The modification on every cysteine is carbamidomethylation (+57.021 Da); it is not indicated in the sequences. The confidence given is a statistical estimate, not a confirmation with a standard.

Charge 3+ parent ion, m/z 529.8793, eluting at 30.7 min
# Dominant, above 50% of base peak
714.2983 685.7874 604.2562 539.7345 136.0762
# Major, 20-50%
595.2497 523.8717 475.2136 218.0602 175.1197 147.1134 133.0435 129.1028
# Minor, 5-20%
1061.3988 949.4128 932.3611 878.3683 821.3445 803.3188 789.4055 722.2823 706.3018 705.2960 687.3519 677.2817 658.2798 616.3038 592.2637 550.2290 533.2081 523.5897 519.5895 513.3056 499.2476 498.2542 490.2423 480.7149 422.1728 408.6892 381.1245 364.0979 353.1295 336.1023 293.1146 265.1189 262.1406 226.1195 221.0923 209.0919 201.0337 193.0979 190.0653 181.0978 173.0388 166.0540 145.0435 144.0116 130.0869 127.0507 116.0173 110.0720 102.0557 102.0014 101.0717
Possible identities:
1) CGYEEARGDQCDK	0.99
Formula: C61H94N20O26S2
Precursor mass error: +4.5 ppm
Explained intensity: 74%
From protein: Methionine--tRNA ligase, cytoplasmic (MARS1, P56192)
Protein positions: 408-420
Measured neutral mass: 1586.616 Da
Order not fixed by the main ion series: A6-R7, G8-D9
Peaks accounted for: Imm-Q (101.0717) | Imm-E (102.0557) | y1-18 (129.1028) | y1-17 (130.0869) | a1 (133.0435) | Imm-Y (136.0762) | y1 (147.1134) | a2 (190.0653) | internal-GY-28 (193.0979) | b2 (218.0602) | internal-GY (221.0923) | y2 (262.1406) | internal-YE-28 (265.1189) | internal-YE (293.1146) | a3 (353.1295) | b3 (381.1245) | y3 (422.1728) | y8^2 (475.2136) | p-18^3 (523.8717) | y4-17 (533.2081) | y9^2 (539.7345) | y4 (550.2290) | y10-18^2 (595.2497) | y10^2 (604.2562) | y11^2 (685.7874) | y12-18^2 (705.2960) | y12^2 (714.2983) | y6 (722.2823) | y8 (949.4128)

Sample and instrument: The biological material was derived from Homo sapiens. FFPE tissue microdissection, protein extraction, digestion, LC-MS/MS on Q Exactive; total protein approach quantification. The sample: material: colorectal tissue, microdissected cells (FFPE); clinical group: cancer. Frag. method: HCD.